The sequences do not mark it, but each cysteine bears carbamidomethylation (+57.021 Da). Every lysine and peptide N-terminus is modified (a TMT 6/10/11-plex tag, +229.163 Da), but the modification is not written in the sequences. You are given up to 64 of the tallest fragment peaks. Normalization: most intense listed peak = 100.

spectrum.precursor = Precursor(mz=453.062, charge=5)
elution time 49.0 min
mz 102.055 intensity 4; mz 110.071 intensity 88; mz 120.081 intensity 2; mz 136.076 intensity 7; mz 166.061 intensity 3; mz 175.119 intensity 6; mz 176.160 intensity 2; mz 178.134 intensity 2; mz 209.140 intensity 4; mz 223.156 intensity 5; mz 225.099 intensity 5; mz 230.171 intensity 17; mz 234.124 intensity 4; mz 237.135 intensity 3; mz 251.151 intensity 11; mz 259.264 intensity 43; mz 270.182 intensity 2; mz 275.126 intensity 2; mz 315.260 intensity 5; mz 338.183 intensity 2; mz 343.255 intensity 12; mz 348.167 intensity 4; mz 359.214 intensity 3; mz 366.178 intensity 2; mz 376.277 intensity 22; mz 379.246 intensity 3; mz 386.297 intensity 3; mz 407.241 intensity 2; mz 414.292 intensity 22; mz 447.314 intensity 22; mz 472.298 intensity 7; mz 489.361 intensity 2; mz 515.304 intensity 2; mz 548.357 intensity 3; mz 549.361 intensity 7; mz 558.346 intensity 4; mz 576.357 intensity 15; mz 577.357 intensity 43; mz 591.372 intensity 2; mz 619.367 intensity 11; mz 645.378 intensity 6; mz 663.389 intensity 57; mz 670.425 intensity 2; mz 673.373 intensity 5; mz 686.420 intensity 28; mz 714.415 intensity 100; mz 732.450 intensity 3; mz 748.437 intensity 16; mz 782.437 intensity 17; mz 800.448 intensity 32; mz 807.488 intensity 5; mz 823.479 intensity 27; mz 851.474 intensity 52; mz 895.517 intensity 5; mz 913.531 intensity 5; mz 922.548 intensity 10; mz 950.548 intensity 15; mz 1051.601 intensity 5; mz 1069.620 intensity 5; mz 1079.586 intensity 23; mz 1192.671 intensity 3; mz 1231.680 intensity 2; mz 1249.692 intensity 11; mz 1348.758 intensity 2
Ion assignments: 376.277: y1 +K | 447.314: y2 +A | 576.357: y3 +E | 663.389: y4 +S | 800.448: y5 +H | 913.531: y6 +L | 1069.620: y8 +GV | 343.255: b1 +L | 414.292: b2 +A | 577.357: b3 +Y | 714.415: b4 +H | 851.474: b5 +H | 950.548: b6 +V | 1079.586: b7 +E | 1192.671: b8 +L | 1249.692: b9 +G | 1348.758: b10 +V | 558.346: y3-H2O | 645.378: y4-H2O | 782.437: y5-H2O | 895.517: y6-H2O | 1231.680: b9-H2O | 315.260: a1 | 386.297: a2 | 549.361: a3 | 686.420: a4 | 823.479: a5 | 922.548: a6 | 209.140: HV-CO internal | 223.156: LH-CO internal | 225.099: HS internal | 237.135: HV internal | 251.151: LH internal | 270.182: LGV internal | 275.126: HH internal | 338.183: LHS internal | 348.167: HVE-H2O internal | 366.178: HVE internal | 407.241: GVLH internal | 102.055: imm(E) | 110.071: imm(H) | 136.076: imm(Y) | 230.171: whole tag
Proposed peptide: LAYHHVELGVLHSEAK, near certain, 99%
PTMs: only the fixed ones; Calculated monoisotopic mass: 2260.2734 Da; Explained intensity: 85%; Protein match: Probable ATP-dependent RNA helicase YfmL (yfmL, O34750); Precursor neutral mass: 2260.274 Da

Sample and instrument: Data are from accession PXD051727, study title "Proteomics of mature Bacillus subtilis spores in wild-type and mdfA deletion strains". The sample under study is from Bacillus subtilis PY79. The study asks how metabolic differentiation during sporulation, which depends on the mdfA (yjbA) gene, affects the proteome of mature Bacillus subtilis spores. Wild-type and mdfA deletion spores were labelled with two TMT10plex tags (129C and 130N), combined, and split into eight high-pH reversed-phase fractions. Enzyme used for proteolysis: trypsin. The mass spectrometer used for acquisition was Orbitrap Fusion.